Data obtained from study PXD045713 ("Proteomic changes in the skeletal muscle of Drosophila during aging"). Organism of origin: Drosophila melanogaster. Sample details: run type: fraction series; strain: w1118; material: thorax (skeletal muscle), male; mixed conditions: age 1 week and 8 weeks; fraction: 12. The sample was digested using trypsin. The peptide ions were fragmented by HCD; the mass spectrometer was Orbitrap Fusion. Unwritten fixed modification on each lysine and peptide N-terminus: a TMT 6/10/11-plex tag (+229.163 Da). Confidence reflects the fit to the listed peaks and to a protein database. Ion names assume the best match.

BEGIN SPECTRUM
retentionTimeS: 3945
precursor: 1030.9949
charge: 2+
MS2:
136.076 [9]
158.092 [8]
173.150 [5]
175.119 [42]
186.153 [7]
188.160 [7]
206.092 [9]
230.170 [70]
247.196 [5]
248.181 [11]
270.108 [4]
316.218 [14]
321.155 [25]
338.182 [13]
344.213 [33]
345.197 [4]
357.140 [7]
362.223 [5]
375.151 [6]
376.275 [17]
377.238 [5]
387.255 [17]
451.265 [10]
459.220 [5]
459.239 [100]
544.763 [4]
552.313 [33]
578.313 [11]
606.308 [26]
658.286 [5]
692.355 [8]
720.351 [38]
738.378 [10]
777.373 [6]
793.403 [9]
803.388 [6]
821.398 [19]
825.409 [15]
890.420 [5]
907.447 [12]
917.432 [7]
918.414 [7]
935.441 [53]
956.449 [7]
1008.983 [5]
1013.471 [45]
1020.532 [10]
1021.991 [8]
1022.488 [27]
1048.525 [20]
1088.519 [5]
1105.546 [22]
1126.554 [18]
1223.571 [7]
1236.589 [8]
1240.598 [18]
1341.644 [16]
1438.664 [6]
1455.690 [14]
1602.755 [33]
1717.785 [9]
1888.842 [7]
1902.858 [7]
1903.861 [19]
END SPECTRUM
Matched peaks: y1 at 175.119 | y2 at 338.182 | y3 at 451.265 | y4 at 552.313 | y6 at 738.378 | y7 at 825.409 | y8 at 956.449 | y9 at 1013.471 | y10 at 1126.554 | y11 at 1240.598 | y12 at 1341.644 | y13 at 1455.690 | y14 at 1602.755 | y15 at 1717.785 | b1 at 344.213 | b2 at 459.239 | b3 at 606.308 | b4 at 720.351 | b5 at 821.398 | b6 at 935.441 | b7 at 1048.525 | b8 at 1105.546 | b9 at 1236.589 | y1-NH3 at 158.092 | y2-NH3 at 321.155 | y11-NH3 at 1223.571 | y13-NH3 at 1438.664 | b5-H2O at 803.388 | b6-H2O at 917.432 | b6-NH3 at 918.414 | b8-NH3 at 1088.519 | a1 at 316.218 | a3 at 578.313 | a4 at 692.355 | a5 at 793.403 | a6 at 907.447 | a7 at 1020.532 | parent-H2O 2+ at 1021.991 | parent-NH3 2+ at 1022.488 | SGET internal at 375.151 | imm(Y) at 136.076 | whole tag at 230.170
Candidate peptides:
  NDFNTNIGMSGETIYR (near certain)
PTMs: only the fixed ones
Chemical formula: C85[13C]4H138N23[15N]O30S
Mass error: -4.0 ppm
Matched intensity: 84%
Cleavages seen: 14 of 15
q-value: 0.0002
Taxon: Drosophila melanogaster
Observed mass: 2059.975 Da
Stretches of unproven order: G11-E12